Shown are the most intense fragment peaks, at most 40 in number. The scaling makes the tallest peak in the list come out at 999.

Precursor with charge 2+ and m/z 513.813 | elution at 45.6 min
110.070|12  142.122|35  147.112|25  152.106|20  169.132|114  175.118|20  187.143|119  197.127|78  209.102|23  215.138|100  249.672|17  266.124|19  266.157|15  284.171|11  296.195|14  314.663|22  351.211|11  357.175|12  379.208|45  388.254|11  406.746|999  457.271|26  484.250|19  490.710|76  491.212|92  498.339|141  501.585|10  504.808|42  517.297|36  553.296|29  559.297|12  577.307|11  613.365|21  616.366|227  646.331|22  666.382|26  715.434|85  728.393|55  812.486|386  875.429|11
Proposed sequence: LTPVVEQIK [99%]
Mods: none
Backbone bonds with an ion: 7 of 8
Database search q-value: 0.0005
Measured neutral mass: 1025.611 Da
Order not fixed by the main ion series: Q7-I8
Labelled peaks:
- y1, 147.112
- y3, 388.254
- y4, 517.297
- y5, 616.366
- y6, 715.434
- y7, 812.486
- y7(2+), 406.746
- y8(2+), 457.271
- b2, 215.138
- b2-H2O, 197.127
- a2, 187.143
- p-H2O(2+), 504.808
- internal PVV, 296.195
- internal VEQ, 357.175
- internal PVVEQ, 553.296
- internal PVVEQI, 666.382

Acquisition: The study covers Yarrowia lipolytica and Rhodotorula toruloides. Conditions of this sample: strain: IFO0880; material: cells; method: label-free data-dependent acquisition, Orbitrap Fusion Lumos. Proteolysis: trypsin. These are HCD spectra.